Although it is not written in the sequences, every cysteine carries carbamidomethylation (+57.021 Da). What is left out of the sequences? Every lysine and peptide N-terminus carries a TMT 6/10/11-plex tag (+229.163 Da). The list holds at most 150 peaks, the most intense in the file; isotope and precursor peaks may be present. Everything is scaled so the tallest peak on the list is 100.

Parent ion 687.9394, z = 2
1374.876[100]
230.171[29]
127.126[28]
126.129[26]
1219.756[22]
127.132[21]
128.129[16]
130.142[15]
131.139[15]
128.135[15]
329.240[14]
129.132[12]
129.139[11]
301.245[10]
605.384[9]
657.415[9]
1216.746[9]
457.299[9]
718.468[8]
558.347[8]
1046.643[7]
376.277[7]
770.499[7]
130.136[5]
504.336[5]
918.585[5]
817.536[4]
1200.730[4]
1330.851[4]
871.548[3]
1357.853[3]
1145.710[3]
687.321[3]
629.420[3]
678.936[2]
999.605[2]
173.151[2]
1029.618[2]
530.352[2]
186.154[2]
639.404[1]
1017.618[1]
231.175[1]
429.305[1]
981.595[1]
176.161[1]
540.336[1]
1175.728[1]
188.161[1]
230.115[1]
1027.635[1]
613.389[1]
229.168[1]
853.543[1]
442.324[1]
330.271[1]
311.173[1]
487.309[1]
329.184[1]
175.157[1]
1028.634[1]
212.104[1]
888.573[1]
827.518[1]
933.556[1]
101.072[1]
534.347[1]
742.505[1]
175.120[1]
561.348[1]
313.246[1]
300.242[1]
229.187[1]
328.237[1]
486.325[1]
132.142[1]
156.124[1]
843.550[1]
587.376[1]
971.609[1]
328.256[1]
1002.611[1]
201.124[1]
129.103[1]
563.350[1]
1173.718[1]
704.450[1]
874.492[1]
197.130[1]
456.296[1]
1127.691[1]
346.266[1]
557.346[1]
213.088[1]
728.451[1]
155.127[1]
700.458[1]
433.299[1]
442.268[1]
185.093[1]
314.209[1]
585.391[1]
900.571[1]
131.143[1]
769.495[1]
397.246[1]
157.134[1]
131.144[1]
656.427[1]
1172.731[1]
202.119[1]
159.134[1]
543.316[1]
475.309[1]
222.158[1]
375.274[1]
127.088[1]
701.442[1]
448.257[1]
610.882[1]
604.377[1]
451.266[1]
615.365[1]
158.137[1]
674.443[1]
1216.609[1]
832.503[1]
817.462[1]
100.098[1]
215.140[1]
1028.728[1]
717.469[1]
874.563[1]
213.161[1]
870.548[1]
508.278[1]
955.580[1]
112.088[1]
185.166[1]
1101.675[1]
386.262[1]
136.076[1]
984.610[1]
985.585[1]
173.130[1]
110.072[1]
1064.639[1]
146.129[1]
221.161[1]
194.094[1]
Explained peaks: 376.277: y1 +K; 504.336: y2 +Q; 605.384: y3 +T; 718.468: y4 +L; 817.536: y5 +V; 918.585: y6 +T; 1046.643: y7 +Q; 329.240: b1 +V; 457.299: b2 +Q; 558.347: b3 +T; 657.415: b4 +V; 770.499: b5 +L; 871.548: b6 +T; 999.605: b7 +Q; 486.325: y2-H2O; 487.309: y2-NH3; 587.376: y3-H2O; 700.458: y4-H2O; 701.442: y4-NH3; 900.571: y6-H2O; 1029.618: y7-NH3; 540.336: b3-H2O; 639.404: b4-H2O; 853.543: b6-H2O; 981.595: b7-H2O; 301.245: a1; 429.305: a2; 530.352: a3; 629.420: a4; 742.505: a5; 843.550: a6; 971.609: a7; 678.936: parent-H2O++; 1374.876: parent; 311.173: int. QTV-H2O; 314.209: int. TVL; 329.184: int. QTV; 442.268: int. QTVL; 101.072: imm(Q); 230.171: whole tag; 126.129: tag reporter; 127.126: tag reporter; 127.132: tag reporter; 128.129: tag reporter; 128.135: tag reporter; 129.132: tag reporter; 129.139: tag reporter; 130.136: tag reporter; 130.142: tag reporter; 131.139: tag reporter; 131.143: tag reporter; 131.144: tag reporter; 132.142: tag reporter isotope; 231.175: whole tag isotope
Hits: {"VQTVLTQK": "99%"}
Theoretical neutral mass: 1373.8648 Da; Mass error: -0.4 ppm; Intensity explained: 84%; Cleavages seen: 7 of 7; Species: Cupriavidus necator; Order not shown by the fragments: none

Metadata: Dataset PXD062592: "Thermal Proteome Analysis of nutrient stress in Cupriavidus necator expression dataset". The analysed material came from Cupriavidus necator H16. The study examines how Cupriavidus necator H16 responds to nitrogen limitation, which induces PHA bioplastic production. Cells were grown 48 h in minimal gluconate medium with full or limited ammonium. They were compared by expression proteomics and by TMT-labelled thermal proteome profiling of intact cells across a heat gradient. Experimental condition: strain: H16; material: cells. Protein cleavage by trypsin. Data were collected on Q Exactive. Peaks come from MaxQuant's processed lists, in which most multiply charged fragments are given as 1+.